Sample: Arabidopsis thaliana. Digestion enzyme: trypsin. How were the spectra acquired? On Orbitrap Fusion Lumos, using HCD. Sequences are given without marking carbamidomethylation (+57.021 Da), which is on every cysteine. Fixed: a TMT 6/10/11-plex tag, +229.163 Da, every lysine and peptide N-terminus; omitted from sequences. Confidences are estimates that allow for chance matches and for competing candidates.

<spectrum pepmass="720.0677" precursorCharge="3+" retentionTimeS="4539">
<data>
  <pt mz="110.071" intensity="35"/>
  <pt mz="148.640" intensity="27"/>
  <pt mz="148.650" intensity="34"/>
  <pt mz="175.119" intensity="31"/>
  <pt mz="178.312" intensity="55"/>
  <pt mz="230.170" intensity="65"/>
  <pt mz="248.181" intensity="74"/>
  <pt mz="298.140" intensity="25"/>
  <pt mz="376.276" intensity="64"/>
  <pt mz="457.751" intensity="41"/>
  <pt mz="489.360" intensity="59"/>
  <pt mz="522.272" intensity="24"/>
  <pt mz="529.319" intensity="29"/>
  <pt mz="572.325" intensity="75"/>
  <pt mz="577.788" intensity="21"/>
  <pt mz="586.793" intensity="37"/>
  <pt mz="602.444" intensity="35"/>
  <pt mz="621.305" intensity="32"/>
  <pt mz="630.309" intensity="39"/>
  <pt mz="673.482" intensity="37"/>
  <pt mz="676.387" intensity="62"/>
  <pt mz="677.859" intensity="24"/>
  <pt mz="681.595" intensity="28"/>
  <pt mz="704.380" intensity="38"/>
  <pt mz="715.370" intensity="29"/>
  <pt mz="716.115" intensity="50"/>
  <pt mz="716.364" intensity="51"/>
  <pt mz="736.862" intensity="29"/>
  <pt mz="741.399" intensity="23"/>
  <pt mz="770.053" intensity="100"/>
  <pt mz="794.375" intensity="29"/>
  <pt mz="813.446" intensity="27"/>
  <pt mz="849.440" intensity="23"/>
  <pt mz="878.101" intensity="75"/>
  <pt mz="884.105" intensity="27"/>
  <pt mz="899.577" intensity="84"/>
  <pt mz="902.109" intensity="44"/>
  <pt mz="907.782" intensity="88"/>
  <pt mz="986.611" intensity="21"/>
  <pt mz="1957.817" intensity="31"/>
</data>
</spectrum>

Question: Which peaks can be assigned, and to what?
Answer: 376.276 is y1 +K, 489.360 is y2 +I, 602.444 is y3 +I, 673.482 is y4 +A, 899.577 is y6 +PE, 986.611 is y7 +S, 529.319 is b3 +GIE, 676.387 is b4 +F, 813.446 is b5 +H, 457.751 is b6++ +T, 522.272 is b7++ +E, 586.793 is b8++ +E, 630.309 is b9++ +S, 577.788 is b8-H2O++, 621.305 is b9-H2O++, 298.140 is int(PEA), 110.071 is imm(H), 230.170 is intact tag

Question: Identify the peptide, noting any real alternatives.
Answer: GIEFHTEESPEAIIK
Confidence in the match: confident

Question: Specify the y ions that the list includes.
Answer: y1, y2, y3, y4, y6 and y7.

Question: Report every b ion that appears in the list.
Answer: b3, b4, b5, b6, b7, b8 and b9.

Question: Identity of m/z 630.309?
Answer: The peak at m/z 630.309 is assigned to b9++, which represents the first 9 residues (GIEFHTEES), charge 2+.